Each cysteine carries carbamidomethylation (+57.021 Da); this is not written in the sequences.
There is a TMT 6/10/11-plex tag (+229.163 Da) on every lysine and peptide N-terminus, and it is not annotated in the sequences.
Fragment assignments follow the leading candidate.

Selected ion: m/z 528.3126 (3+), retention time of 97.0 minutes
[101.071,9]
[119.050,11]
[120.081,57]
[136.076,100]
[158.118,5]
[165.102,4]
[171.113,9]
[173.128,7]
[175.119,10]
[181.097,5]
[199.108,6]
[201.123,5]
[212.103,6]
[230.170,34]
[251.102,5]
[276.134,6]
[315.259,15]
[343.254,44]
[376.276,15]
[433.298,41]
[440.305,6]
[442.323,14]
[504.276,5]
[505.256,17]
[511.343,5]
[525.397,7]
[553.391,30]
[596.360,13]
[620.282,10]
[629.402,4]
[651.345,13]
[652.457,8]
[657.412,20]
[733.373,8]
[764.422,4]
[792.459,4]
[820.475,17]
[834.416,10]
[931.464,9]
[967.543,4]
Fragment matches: 175.119 y1, 505.256 y4, 620.282 y5, 733.373 y6, 834.416 y7, 931.464 y8, 343.254 b1, 440.305 b2, 553.391 b3, 652.457 b4, 315.259 a1, 525.397 a3, 230.170 tag ion
Hits:
1) LPLVPTLDGCLR - 99%
Modifications: only the fixed ones; Molecular formula: C68[13C]4H124N17[15N]O19S; Backbone bonds with an ion: 9 of 11; Precursor neutral mass: 1581.916 Da; Order not fixed by the main ion series: G9-L11

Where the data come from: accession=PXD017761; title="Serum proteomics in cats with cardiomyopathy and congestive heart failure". Species sampled: Felis catus. Enzymatic digestion was performed using trypsin. Note that the instrument was Q Exactive.